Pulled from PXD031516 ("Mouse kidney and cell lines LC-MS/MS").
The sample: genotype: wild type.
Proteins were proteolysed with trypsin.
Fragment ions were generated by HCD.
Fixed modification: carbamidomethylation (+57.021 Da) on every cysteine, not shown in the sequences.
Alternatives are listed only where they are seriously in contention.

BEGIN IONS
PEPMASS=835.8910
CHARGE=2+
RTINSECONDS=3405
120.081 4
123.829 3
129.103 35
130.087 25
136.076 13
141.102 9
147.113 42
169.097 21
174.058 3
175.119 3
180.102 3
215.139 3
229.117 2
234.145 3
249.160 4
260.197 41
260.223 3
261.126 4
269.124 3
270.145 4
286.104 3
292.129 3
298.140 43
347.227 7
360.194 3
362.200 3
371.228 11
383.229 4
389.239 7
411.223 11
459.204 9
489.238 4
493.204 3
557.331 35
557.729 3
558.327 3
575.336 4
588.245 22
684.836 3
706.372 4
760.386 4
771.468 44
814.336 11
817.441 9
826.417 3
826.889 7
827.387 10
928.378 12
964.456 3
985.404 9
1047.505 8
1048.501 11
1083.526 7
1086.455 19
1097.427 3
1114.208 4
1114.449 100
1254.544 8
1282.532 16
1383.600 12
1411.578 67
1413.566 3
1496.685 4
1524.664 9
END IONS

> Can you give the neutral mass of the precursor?
1669.767 Da, the result of (m/z minus 1.00728) times 2.

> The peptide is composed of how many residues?
14 residues in total.

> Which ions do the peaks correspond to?
b9 = 1114.45, b12 = 1411.58, internal EPA = 298.14, y1 = 147.11, y2 = 260.20, y5 = 557.33, y1-H2O = 129.10, y1-NH3 = 130.09, b4 = 588.25, internal PA = 169.10, a9 = 1086.46, b11 = 1282.53, b7 = 928.38, internal PAEI = 411.22, y3-H2O = 371.23, b6 = 814.34, parent-NH3²⁺ = 827.39, b13 = 1524.66, internal PA-CO = 141.10, b8 = 985.40, b3 = 459.20, a11 = 1254.54, y10 = 1083.53, parent-H2O²⁺ = 826.89, y3 = 389.24, b1 = 174.06, b9²⁺ = 557.73, y12²⁺ = 684.84, b8²⁺ = 493.20, b9-NH3 = 1097.43

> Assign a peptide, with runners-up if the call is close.
(ac)-MEREPENGEPAEIK (99%)

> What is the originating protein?
Spartin (Spart, Q8R1X6), residues 1 to 14.